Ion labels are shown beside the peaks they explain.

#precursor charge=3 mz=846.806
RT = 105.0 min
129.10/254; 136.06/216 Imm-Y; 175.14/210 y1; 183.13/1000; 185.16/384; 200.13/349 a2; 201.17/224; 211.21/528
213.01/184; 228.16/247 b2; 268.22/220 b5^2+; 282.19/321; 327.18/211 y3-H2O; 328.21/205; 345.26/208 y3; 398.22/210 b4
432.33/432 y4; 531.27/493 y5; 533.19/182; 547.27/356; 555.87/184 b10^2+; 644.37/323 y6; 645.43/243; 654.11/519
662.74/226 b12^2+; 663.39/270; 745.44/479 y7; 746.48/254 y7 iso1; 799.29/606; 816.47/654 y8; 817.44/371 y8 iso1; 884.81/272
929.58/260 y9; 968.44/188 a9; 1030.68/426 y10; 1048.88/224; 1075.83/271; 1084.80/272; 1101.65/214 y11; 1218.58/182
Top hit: QVLGHLGYQNVDIATLATLVSLGR
Assignment confidence: firm
Competing matches: nothing close
Chemical formula: C113H188N32O34
Share of listed intensity explained: 50%
Bonds covered: 15 of 23
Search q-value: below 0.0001

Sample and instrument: Material from Mycolicibacterium smegmatis was analysed. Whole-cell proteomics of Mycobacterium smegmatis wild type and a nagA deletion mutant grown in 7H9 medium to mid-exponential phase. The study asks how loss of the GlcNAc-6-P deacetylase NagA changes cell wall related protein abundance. Enzymatic digestion was performed using trypsin. Instrument of acquisition: Orbitrap Fusion. Fragment tolerance: 0.5 m/z.